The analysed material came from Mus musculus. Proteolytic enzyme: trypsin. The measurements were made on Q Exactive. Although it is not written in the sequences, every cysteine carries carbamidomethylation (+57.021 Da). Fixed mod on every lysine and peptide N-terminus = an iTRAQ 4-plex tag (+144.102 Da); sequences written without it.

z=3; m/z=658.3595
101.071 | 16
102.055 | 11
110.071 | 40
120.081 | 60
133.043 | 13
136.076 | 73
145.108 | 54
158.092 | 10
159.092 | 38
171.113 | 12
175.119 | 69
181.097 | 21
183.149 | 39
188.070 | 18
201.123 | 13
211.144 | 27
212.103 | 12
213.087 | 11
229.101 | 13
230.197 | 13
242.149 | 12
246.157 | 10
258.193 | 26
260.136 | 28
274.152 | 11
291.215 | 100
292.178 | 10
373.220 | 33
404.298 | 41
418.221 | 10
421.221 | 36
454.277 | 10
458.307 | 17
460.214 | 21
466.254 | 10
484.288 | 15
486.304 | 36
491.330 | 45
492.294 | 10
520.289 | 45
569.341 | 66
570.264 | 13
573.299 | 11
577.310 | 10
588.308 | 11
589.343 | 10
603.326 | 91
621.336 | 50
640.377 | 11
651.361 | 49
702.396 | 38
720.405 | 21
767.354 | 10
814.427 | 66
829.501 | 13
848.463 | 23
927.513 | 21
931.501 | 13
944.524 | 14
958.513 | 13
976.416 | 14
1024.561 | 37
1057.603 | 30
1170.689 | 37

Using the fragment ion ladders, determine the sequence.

Precursor m/z 658.3595 at 3+ works out to 1972.057 Da neutral mass.

y series, read from the C-terminus, beginning at water plus a proton (19.018):
y1 291.215: +272.197 = K(+144.10)
y2 404.298: +113.083 = L/I
y3 491.330: +87.032 = S
y4 651.361: +160.031 = C(+57.02)
y5 814.427: +163.066 = Y
y6 927.513: +113.086 = L/I
y7 1024.561: +97.048 = P
Last y -> MH+ (whole peptide): 948.50 = a gap, not read here

Beginning at a proton (1.007), read the b ions from the N-terminus:
b1 292.178: +291.171 = F with the terminal +144.10
b2 421.221: +129.043 = E
b3 520.289: +99.068 = V
b4 621.336: +101.047 = T
b5 720.405: +99.069 = V
b6 848.463: +128.058 = Q

Given the precursor mass, the b ion at 848.463 and the y ion at 1024.561 break bonds that are 101.05 apart: T

The sequence assigned to this spectrum is FEVTVQTPLYCSLK, and its computed mass is 1972.058 Da. Note that the steps do not separate L from I.

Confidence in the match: high
Assignments:
* 101.071 = immonium Q
* 102.055 = immonium E
* 120.081 = immonium F
* 133.043 = immonium C(cam)
* 136.076 = immonium Y
* 145.108 = intact tag
* 183.149 = internal PL-CO
* 201.123 = internal VT
* 211.144 = internal PL
* 291.215 = y1
* 292.178 = b1
* 404.298 = y2
* 421.221 = b2
* 491.330 = y3
* 492.294 = a3
* 520.289 = b3
* 603.326 = b4-H2O
* 621.336 = b4
* 651.361 = y4
* 702.396 = b5-H2O
* 720.405 = b5
* 814.427 = y5
* 848.463 = b6
* 927.513 = y6
* 931.501 = b7-H2O
* 1024.561 = y7